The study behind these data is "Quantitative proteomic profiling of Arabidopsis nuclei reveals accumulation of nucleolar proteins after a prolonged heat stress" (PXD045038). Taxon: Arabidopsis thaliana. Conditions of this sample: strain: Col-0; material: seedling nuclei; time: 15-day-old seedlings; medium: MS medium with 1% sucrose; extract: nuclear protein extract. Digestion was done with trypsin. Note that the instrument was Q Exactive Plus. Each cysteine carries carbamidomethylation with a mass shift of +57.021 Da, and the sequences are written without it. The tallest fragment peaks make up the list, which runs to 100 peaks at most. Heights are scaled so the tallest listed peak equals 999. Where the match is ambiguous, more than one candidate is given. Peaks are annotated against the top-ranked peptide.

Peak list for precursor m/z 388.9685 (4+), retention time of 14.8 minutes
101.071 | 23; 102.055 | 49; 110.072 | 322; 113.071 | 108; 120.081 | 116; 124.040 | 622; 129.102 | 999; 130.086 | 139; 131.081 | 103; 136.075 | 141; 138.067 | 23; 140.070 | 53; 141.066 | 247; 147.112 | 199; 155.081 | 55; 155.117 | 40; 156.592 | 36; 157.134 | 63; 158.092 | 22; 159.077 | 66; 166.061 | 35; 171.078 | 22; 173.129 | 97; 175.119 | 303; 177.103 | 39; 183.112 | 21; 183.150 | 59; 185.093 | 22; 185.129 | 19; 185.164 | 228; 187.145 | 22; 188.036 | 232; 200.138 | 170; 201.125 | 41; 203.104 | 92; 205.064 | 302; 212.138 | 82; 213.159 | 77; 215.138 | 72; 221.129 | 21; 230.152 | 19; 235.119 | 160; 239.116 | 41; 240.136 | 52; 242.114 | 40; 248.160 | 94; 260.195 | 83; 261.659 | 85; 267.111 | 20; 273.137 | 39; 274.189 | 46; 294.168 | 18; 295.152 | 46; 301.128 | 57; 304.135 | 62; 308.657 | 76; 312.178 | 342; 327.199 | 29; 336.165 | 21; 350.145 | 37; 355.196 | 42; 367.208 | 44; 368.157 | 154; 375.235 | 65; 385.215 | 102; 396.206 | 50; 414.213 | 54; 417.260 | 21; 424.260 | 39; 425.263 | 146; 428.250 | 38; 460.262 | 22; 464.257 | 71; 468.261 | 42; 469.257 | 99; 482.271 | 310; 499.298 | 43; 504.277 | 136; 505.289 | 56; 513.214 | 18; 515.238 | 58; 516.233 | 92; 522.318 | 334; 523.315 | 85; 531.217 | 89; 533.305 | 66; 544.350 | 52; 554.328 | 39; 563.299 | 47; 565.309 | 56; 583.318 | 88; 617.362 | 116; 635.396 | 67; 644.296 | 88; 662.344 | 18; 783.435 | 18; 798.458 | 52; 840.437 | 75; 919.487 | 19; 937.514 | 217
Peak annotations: y1 +K at 147.112, y2 +T at 248.160, y3 +H at 385.215, y4 +P at 482.271, y5 +T at 583.318, y7 +SI at 783.435, y9 +PG at 937.514, y9 2+ at 469.257, y10 2+ +K at 533.305, b2 +GM[Oxidation] at 205.064, b3 +V at 304.135, y1-H2O at 129.102, y1-NH3 at 130.086, y2-H2O at 230.152, y3-H2O at 367.208, y4-H2O at 464.257, y5-H2O at 565.309, b2-CH4SO at 141.066, b3-CH4SO at 240.136, internal-PGS at 242.114, internal-TPH at 336.165, internal-PGSI at 355.196, imm H at 110.072
Candidate: GM[Oxidation]VLAKPGSITPHTK
P(correct): 99%
Not ruled out: n/a
PTMs: oxidation on M2; Calculated monoisotopic mass: 1551.8443 Da; Matched intensity: 36%; Bond coverage: 10 of 14; Observed mass: 1551.845 Da